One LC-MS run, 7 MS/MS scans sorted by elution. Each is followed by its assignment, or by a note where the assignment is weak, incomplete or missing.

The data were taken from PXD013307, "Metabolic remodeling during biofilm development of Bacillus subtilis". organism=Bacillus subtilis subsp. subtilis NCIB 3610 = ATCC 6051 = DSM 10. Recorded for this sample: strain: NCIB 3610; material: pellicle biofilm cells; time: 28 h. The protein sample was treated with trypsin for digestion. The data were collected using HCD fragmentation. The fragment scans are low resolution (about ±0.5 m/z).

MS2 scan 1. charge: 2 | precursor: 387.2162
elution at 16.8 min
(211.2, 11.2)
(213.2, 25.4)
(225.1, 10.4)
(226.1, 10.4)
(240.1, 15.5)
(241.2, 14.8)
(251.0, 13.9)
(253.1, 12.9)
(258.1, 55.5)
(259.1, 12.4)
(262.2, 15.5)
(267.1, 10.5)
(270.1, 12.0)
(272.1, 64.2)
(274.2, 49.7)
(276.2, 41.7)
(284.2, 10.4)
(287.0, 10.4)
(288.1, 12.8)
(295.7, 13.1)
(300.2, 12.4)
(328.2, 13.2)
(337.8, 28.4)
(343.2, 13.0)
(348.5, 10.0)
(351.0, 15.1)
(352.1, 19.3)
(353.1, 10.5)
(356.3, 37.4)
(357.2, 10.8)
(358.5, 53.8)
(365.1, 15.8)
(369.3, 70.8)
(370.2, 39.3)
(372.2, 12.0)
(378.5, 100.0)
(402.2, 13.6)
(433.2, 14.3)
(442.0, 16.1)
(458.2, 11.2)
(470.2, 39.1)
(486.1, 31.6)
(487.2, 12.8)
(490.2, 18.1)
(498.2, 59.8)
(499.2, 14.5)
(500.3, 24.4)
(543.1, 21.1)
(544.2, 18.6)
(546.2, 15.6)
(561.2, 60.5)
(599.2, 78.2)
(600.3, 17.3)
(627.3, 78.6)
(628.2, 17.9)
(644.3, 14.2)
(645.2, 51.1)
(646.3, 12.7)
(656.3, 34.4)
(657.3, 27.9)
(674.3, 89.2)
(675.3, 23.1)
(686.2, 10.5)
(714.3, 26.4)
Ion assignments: no assignments
Peptide: unidentified

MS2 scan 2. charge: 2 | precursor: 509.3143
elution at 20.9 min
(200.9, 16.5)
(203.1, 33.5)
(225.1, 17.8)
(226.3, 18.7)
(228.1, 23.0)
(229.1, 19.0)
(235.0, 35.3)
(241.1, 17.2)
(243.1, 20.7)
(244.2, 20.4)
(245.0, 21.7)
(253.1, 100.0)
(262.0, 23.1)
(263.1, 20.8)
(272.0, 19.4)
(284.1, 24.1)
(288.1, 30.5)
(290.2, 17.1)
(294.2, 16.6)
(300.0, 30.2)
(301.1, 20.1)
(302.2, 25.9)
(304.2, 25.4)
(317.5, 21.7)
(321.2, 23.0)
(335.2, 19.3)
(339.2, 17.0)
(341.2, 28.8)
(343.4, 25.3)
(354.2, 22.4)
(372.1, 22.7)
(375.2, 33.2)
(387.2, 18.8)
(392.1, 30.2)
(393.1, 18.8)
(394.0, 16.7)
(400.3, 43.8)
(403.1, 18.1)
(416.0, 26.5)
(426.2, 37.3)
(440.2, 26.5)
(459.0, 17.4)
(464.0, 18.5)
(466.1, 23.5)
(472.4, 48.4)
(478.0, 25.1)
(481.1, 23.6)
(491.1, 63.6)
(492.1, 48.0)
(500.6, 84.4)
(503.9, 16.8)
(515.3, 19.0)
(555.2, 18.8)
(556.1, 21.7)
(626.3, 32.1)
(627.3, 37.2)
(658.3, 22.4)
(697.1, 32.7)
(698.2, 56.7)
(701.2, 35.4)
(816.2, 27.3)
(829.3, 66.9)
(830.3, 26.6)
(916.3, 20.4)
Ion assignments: no assignments
Peptide: not identified

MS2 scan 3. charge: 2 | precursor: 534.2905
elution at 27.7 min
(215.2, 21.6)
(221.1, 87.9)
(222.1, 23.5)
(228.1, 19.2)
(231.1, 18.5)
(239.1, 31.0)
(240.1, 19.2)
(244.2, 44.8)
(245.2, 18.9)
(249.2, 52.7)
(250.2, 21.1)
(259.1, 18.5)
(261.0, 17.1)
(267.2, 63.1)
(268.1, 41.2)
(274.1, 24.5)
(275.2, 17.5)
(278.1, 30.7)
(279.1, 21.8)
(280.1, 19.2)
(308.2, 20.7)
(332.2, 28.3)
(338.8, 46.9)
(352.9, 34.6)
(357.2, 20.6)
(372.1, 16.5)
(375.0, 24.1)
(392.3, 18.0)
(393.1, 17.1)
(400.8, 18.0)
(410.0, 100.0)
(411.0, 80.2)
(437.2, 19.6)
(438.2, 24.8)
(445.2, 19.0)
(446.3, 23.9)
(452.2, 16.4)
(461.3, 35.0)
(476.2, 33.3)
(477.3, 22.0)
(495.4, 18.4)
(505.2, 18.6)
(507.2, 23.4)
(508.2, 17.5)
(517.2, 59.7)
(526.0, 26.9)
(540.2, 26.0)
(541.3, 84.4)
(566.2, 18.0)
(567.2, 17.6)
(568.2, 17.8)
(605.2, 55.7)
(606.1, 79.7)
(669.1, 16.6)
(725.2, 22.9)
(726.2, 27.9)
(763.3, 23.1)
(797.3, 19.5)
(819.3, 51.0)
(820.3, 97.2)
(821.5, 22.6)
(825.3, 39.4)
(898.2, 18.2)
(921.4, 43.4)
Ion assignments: no assignments
Peptide: none found

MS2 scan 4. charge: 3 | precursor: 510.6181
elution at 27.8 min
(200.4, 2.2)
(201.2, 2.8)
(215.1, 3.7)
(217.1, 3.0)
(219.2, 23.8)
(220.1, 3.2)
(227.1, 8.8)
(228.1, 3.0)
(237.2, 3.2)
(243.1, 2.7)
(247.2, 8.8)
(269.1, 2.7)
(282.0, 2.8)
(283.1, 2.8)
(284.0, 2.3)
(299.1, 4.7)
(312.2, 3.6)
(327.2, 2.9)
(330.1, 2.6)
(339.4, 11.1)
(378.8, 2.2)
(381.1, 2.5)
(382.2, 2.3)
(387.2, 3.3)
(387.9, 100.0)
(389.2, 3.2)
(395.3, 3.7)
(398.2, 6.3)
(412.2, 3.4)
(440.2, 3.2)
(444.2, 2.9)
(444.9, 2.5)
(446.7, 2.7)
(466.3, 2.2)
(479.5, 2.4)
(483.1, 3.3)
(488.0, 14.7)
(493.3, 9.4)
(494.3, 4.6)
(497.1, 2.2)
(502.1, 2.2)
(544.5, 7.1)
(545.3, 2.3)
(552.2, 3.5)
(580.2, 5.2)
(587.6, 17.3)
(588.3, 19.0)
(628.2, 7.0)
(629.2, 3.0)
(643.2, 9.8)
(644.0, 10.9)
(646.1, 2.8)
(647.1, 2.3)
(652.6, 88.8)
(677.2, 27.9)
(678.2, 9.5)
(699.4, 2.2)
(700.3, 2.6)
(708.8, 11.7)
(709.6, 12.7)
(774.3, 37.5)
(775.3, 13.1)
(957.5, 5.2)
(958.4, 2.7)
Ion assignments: 444.2 is y8++, 488.0 is y9++, 544.5 is y10++, 587.6 is y11++, 652.6 is y12++, 708.8 is y13++, 227.1 is b2, 643.2 is b6
Peptide: IIESISGNASLNRR, 98%
Calculated monoisotopic mass: 1528.8322 Da
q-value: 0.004
Protein's organism: Bacillus subtilis

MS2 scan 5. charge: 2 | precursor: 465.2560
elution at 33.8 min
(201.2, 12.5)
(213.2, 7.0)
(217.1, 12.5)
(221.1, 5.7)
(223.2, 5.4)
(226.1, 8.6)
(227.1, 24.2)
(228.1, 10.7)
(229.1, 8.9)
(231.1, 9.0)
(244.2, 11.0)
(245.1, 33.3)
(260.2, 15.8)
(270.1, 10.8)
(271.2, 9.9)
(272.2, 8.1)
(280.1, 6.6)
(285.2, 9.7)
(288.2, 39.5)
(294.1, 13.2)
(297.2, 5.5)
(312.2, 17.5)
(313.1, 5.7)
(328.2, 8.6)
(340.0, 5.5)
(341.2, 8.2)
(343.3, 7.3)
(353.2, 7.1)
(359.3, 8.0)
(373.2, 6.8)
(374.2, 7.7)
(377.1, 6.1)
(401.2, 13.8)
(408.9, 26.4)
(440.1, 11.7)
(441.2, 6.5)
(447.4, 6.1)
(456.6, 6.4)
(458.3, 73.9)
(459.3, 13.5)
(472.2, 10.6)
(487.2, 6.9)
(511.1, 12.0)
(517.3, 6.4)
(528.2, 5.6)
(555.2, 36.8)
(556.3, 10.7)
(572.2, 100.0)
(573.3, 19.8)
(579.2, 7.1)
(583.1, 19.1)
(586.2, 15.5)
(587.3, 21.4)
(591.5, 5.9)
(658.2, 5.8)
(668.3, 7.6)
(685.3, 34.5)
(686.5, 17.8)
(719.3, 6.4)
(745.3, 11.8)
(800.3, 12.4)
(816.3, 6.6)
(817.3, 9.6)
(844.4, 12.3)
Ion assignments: 288.2 is y2, 401.2 is y3, 458.3 is y4, 572.2 is y5, 685.3 is y6, 343.3 is y6++, 800.3 is y7, 245.1 is b2, 472.2 is b4, 270.1 is y2-H2O, 668.3 is y6-NH3, 227.1 is b2-H2O, 340.0 is b3-H2O, 511.1 is b5-H2O, 217.1 is a2, 459.3 is y4 13C, 573.3 is y5 13C, 686.5 is y6 13C
Peptide: EDINGILR, 95%
Calculated monoisotopic mass: 928.4978 Da
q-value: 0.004
Protein's organism: Bacillus subtilis

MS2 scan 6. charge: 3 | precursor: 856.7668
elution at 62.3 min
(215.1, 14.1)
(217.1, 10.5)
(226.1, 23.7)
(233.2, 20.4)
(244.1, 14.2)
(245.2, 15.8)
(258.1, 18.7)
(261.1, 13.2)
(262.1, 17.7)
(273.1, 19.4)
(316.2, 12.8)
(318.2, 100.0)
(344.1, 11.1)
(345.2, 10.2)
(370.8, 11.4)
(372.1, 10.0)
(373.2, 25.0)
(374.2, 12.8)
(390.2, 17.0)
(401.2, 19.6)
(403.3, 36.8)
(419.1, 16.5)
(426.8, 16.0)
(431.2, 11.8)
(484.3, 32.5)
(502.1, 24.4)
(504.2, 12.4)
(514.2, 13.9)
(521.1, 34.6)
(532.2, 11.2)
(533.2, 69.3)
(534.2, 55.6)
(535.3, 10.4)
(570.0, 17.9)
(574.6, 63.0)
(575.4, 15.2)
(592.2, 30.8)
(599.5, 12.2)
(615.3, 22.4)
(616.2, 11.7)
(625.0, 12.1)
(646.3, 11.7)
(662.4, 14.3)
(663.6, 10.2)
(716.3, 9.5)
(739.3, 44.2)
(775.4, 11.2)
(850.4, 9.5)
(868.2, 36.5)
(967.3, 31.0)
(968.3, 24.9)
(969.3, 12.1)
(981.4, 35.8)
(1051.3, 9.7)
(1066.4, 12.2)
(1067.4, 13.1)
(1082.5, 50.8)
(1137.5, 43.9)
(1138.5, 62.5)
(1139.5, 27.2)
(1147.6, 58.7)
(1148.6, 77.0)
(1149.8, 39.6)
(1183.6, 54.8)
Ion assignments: no assignments
Peptide: unidentified

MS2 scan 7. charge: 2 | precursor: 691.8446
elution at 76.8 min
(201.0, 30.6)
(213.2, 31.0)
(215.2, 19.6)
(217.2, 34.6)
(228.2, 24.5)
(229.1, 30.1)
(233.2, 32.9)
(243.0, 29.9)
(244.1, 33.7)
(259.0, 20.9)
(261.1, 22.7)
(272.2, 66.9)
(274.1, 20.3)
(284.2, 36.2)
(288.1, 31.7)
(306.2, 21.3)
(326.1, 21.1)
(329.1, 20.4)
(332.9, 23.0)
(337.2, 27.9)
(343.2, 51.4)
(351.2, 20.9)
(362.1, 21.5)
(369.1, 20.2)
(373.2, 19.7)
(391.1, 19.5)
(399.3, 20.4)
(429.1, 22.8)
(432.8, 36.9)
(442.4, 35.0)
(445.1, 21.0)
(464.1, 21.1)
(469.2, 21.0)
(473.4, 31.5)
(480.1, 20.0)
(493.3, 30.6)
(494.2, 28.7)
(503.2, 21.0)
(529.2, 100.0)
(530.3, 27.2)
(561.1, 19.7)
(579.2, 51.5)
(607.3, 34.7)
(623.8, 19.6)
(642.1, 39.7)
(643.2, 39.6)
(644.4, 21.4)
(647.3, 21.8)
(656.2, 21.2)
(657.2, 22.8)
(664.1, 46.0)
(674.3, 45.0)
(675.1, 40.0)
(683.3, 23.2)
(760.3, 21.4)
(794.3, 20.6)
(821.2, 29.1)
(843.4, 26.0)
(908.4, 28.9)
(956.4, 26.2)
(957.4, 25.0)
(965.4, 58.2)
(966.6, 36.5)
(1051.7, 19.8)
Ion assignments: no assignments
Peptide: not identified